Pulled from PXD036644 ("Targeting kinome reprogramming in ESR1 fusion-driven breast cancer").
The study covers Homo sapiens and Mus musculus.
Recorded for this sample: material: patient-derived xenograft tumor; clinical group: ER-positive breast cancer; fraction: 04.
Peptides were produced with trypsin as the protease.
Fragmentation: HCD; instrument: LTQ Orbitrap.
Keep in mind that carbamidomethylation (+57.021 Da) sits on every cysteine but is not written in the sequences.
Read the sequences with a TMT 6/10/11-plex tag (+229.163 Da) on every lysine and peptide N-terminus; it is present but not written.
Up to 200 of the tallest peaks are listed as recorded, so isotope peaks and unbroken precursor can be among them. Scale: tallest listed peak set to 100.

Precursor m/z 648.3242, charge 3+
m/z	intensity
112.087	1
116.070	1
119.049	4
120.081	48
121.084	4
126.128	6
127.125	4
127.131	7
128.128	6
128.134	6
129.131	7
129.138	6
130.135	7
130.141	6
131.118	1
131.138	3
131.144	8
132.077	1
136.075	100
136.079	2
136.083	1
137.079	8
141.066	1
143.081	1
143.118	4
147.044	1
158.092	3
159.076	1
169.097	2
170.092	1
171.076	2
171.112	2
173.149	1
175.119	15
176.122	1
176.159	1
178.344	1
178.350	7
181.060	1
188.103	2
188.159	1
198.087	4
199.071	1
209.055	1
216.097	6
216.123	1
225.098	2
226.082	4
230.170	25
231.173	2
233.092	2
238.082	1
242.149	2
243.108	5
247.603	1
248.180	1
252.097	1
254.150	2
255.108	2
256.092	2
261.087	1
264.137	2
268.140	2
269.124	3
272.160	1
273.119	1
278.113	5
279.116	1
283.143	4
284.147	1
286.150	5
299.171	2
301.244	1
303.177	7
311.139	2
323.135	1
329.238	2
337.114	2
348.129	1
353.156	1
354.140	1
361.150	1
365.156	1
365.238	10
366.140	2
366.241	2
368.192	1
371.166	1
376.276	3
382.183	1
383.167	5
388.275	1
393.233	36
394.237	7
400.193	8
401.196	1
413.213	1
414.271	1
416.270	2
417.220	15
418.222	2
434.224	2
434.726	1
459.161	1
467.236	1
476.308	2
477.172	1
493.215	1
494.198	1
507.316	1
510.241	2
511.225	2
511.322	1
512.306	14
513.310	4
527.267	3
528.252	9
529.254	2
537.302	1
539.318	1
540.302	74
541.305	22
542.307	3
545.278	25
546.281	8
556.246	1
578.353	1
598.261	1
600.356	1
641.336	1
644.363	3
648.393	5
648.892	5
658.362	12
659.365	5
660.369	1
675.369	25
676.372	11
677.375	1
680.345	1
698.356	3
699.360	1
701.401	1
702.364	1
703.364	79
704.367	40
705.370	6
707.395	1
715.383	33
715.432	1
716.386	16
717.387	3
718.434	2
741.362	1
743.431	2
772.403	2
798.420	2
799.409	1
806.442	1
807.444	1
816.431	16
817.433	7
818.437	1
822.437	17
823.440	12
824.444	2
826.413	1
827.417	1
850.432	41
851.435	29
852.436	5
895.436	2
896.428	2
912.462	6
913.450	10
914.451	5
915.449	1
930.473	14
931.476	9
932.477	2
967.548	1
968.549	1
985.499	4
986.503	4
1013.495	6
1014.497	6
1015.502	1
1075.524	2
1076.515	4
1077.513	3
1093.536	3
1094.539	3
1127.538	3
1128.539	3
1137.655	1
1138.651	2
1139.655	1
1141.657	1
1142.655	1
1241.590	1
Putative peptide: YFYFYNTGLQNQR (prob. 0.99)
PTMs: only the fixed ones; Molecular formula: C89[13C]4H128N21[15N]O24; Calculated mass: 1941.9576 Da; Mass error: -3.5 ppm; Matched intensity: 88%; Backbone bonds with an ion: 12 of 12; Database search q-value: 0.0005
Assigned peaks: y1 = 175.119 | y2 = 303.177 | y3 = 417.220 | y4 = 545.278 | y5 = 658.362 | y6 = 715.383 | y7 = 816.431 | y8 = 930.473 | y9 = 1093.536 | b1 = 393.233 | b2 = 540.302 | b3 = 703.364 | b4 = 850.432 | b5 = 1013.495 | b6 = 1127.538 | y1-NH3 = 158.092 | y2-NH3 = 286.150 | y3-NH3 = 400.193 | y4-H2O = 527.267 | y4-NH3 = 528.252 | y5-NH3 = 641.336 | y6-NH3 = 698.356 | y7-H2O = 798.420 | y7-NH3 = 799.409 | y8-H2O = 912.462 | y8-NH3 = 913.450 | y9-H2O = 1075.524 | y9-NH3 = 1076.515 | a1 = 365.238 | a2 = 512.306 | a3 = 675.369 | a4 = 822.437 | a5 = 985.499 | internal-TG-H2O = 141.066 | internal-GL-CO = 143.118 | internal-TG = 159.076 | internal-GL = 171.112 | internal-NT-CO = 188.103 | internal-NT-H2O = 198.087 | internal-NT = 216.097 | internal-LQ = 242.149 | internal-QN = 243.108 | internal-TGL-H2O = 254.150 | internal-NTG-H2O = 255.108 | internal-TGL = 272.160 | internal-NTG = 273.119 | internal-YN = 278.113 | internal-FY-CO = 283.143 | internal-GLQ = 299.171 | internal-FY = 311.139 | internal-QNQ = 371.166 | internal-GLQN = 413.213 | imm(R-NH3) = 112.087 | imm(F) = 120.081 | imm(Y) = 136.075 | cleaved tag = 230.170 | reporter = 126.128 | reporter = 127.125 | reporter = 127.131 | reporter = 128.128 | reporter = 128.134 | reporter = 129.131 | reporter = 129.138 | reporter = 130.135 | reporter = 130.141 | reporter = 131.138 | reporter = 131.144 | imm(F) isotope = 121.084 | imm(Y) isotope = 137.079 | y1 isotope = 176.122 | cleaved tag isotope = 231.173 | internal-YN isotope = 279.116 | internal-FY-CO isotope = 284.147 | a1 isotope = 366.241 | b1 isotope = 394.237 | y3-NH3 isotope = 401.196 | y3 isotope = 418.222 | a2 isotope = 513.310 | y4-NH3 isotope = 529.254 | b2 isotope = 541.305 | b2 2nd isotope = 542.307 | y4 isotope = 546.281 | y5 isotope = 659.365 | y5 2nd isotope = 660.369 | a3 isotope = 676.372 | a3 2nd isotope = 677.375 | y6-NH3 isotope = 699.360 | b3 isotope = 704.367 | b3 2nd isotope = 705.370 | y6 isotope = 716.386 | y6 2nd isotope = 717.387 | y7 isotope = 817.433 | y7 2nd isotope = 818.437 | a4 isotope = 823.440 | a4 2nd isotope = 824.444 | b4 isotope = 851.435 | b4 2nd isotope = 852.436 | y8-NH3 isotope = 914.451 | y8-NH3 2nd isotope = 915.449 | y8 isotope = 931.476 | y8 2nd isotope = 932.477 | a5 isotope = 986.503 | b5 isotope = 1014.497 | b5 2nd isotope = 1015.502 | y9-NH3 isotope = 1077.513 | y9 isotope = 1094.539 | b6 isotope = 1128.539